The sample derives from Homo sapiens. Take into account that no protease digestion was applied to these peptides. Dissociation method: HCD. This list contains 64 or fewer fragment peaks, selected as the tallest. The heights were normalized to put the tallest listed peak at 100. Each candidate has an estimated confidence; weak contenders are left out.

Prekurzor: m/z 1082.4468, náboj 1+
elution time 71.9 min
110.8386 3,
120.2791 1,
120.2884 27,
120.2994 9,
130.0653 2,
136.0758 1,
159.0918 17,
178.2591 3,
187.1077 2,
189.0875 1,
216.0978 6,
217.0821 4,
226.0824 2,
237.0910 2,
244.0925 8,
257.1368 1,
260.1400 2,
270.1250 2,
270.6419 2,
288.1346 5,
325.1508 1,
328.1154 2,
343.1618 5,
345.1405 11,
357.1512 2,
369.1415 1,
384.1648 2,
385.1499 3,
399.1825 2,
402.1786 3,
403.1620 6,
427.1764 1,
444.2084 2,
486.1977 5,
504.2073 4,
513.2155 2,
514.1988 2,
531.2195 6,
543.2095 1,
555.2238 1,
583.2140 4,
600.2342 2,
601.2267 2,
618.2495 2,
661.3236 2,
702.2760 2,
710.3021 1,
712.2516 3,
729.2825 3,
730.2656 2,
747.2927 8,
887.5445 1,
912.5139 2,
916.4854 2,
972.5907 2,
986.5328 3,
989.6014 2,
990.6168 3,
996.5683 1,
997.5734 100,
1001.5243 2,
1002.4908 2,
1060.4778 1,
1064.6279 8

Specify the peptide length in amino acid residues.
9 residues.

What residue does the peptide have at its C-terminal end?
The residue is methionine (M).

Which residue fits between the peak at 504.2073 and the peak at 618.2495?
Delta = 114.0422; match: asparagine (N) (residue mass 114.0429).

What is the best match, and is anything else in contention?
SEWTNEVSM
ID confidence: almost certain, 99%

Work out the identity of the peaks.
159.0918 imm W | 747.2927 b6 | 403.1620 b3 | 486.1977 b4-H2O | 217.0821 b2 | 504.2073 b4 | 729.2825 b6-H2O | 600.2342 b5-H2O | 730.2656 b6-NH3 | 237.0910 y2 | 601.2267 b5-NH3 | 618.2495 b5 | 189.0875 a2

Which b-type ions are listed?
b2, b3, b4, b5 and b6.

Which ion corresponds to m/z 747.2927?
m/z 747.2927 = b6; the first 6 residues (SEWTNE), charge 1+.